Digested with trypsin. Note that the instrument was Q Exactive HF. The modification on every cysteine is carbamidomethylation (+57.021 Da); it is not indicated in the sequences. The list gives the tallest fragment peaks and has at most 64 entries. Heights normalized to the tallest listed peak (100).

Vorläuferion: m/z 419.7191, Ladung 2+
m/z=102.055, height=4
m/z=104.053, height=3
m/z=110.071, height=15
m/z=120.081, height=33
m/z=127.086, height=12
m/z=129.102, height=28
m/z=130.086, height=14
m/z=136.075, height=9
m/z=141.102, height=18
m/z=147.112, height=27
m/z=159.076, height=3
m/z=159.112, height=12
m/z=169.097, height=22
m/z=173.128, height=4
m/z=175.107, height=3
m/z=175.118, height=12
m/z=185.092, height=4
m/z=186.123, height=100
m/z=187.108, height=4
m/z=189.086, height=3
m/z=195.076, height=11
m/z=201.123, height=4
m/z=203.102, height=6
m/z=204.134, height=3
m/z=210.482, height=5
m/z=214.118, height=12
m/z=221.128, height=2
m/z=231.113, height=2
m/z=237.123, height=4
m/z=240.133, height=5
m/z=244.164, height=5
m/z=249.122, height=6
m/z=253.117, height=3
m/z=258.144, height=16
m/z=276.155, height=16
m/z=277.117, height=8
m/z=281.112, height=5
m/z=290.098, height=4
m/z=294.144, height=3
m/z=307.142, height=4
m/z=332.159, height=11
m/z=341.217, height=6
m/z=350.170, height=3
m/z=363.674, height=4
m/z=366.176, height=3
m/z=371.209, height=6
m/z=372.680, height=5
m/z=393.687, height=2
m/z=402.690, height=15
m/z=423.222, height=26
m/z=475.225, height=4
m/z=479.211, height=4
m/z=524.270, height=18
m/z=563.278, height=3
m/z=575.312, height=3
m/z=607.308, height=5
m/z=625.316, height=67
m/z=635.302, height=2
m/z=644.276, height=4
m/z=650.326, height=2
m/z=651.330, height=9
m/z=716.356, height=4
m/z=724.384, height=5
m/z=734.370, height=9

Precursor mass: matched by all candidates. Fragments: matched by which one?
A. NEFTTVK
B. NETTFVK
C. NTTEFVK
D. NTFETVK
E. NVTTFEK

NVTTFEK (E). Series b and y, matched ions: 2 for A, 2 for B, 2 for C, 2 for D and 8 for E.

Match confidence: 0.99
Interpreted peaks: 147.112 = y1+, 276.155 = y2+, 423.222 = y3+, 524.270 = y4+, 625.316 = y5+, 724.384 = y6+, 214.118 = b2+, 563.278 = b5+, 129.102 = y1-H2O+, 130.086 = y1-NH3+, 258.144 = y2-H2O+, 607.308 = y5-H2O+, 186.123 = a2+, 173.128 = int. VT-CO, 175.107 = int. TT-CO, 185.092 = int. TT-H2O, 201.123 = int. VT, 203.102 = int. TT, 221.128 = int. TF-CO, 231.113 = int. TF-H2O, 249.122 = int. TF, 277.117 = int. FE, 332.159 = int. TTF-H2O, 350.170 = int. TTF, 479.211 = int. TTFE, 102.055 = imm(E), 120.081 = imm(F)